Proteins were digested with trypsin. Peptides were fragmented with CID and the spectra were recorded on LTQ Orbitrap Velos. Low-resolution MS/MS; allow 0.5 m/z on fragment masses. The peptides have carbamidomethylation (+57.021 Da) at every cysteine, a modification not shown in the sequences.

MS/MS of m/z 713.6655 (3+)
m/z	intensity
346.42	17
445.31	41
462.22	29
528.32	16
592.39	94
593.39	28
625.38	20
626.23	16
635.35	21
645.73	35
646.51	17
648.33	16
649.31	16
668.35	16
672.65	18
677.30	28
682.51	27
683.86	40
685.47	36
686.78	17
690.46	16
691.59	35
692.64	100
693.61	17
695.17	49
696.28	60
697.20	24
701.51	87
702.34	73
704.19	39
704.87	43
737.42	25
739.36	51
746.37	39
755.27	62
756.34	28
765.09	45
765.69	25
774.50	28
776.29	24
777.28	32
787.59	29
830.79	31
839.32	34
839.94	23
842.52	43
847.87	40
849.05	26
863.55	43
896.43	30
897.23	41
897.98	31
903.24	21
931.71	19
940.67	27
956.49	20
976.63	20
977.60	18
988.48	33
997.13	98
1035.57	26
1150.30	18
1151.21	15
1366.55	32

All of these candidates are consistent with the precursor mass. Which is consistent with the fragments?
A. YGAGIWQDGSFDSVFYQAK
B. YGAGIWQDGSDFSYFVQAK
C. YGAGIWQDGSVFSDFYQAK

B, sequence YGAGIWQDGSDFSYFVQAK. The b and y ions that match come to 11 for A, 14 for B and 9 for C.

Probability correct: 99%
Marked peaks: y_3 (346.42), y_4 (445.31), y_5 (592.39), y_6 (755.27), y_7 (842.52), y_12++ (682.51), y_13++ (746.37), y_14++ (839.32), y_18++ (988.48), b_5 (462.22), b_6 (648.33), b_7 (776.29), b_10 (1035.57), b_13++ (692.64), b_14++ (774.50), b_15++ (847.87), b_16++ (897.23), b_18++ (997.13), b_13-H2O++ (683.86), y_6-H2O or y_13-H2O++ (737.42), y_5 M+1 (593.39), y_6 M+1 (756.34)